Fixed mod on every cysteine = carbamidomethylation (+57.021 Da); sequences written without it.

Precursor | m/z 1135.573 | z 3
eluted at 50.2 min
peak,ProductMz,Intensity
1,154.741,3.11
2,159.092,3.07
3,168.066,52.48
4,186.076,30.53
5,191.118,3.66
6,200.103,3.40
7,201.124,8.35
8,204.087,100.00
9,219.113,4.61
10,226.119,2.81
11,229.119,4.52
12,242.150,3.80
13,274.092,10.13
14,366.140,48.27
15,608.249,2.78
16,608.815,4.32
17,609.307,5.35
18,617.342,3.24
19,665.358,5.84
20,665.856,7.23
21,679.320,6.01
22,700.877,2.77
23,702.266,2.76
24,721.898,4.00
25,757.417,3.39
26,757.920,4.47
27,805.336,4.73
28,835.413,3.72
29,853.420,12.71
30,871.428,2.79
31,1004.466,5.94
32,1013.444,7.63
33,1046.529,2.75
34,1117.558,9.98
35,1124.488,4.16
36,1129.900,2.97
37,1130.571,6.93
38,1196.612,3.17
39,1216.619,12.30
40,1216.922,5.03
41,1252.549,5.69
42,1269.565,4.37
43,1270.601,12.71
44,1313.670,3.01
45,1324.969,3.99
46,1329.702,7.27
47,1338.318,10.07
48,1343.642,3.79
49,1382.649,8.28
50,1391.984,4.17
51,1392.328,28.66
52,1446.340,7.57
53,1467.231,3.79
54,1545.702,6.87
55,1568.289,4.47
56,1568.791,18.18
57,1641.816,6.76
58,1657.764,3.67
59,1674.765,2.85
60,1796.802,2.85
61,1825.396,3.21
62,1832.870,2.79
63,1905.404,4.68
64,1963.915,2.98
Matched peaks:
- 609.31: y5
- 853.42: y7
- 1013.44: y8
- 1269.57: y10
- 1382.65: y11
- 1545.70: y12
- 229.12: b2
- 805.34: b7
- 1004.47: b9
- 1117.56: b10
- 1216.62: b11
- 608.82: b11^2
- 1329.70: b12
- 665.36: b12^2
- 721.90: b13^2
- 757.42: b14^2
- 835.41: y7-H2O
- 1124.49: y9-NH3
- 1252.55: y10-NH3
- 201.12: a2
- 1129.90: precursor-NH3^3
- 608.25: int PFED[Dehydrated]H
- 665.86: b12^2+i
- 757.92: b14^2+i
Matches:
- DLGEENFKALVLIAFAQYLQQCPFED[Dehydrated]HVK (prob. 0.55)
- other (prob. 0.45)
Precursor neutral mass: 3403.697 Da

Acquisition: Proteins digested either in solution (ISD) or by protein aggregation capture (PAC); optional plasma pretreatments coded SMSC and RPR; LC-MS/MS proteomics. Sample details: material: plasma. Digestion of the proteins employed trypsin. The fragmentation method was HCD.